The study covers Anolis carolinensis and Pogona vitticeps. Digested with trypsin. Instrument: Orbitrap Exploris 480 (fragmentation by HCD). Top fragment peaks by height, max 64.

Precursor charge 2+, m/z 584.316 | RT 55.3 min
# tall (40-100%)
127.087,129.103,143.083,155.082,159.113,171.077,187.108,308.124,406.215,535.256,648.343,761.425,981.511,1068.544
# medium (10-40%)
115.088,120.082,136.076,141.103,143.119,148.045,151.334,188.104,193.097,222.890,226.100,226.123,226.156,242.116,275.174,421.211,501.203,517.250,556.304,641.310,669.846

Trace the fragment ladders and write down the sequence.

Charge 2+ and m/z 584.316 put the neutral mass of the precursor at 1166.617 Da.

The y ions, taken from the C-terminus, build up from water plus a proton (19.018):
y2 275.174: +256.156 = possibly K + Q (order not shown)
y3 406.215: +131.041 = M
y4 535.256: +129.041 = E
y5 648.343: +113.087 = L/I
y6 761.425: +113.082 = L/I
y8 981.511: +220.086 = possibly G + Y (order not shown)
y9 1068.544: +87.033 = S
Going from the last y ion to the whole peptide (MH+): 99.08 = V

What the steps support is VS<gap 220.086>LLEM<gap 256.156>; they leave the rest open. Any L could be I.

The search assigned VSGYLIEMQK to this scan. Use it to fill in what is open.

220.086: GY, 220.085 by calculation
256.156: QK, 256.154 by calculation
The whole peptide comes to 1166.601 Da, against 1166.617 measured.

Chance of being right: 90%
Assignments: 129.103 -> y1-H2O, 136.076 -> Y immonium, 159.113 -> a2, 187.108 -> b2, 226.123 -> b3-H2O, 275.174 -> y2, 308.124 -> SGY internal, 406.215 -> y3, 421.211 -> SGYL internal, 517.250 -> y4-H2O, 535.256 -> y4, 648.343 -> y5, 761.425 -> y6, 981.511 -> y8, 1068.544 -> y9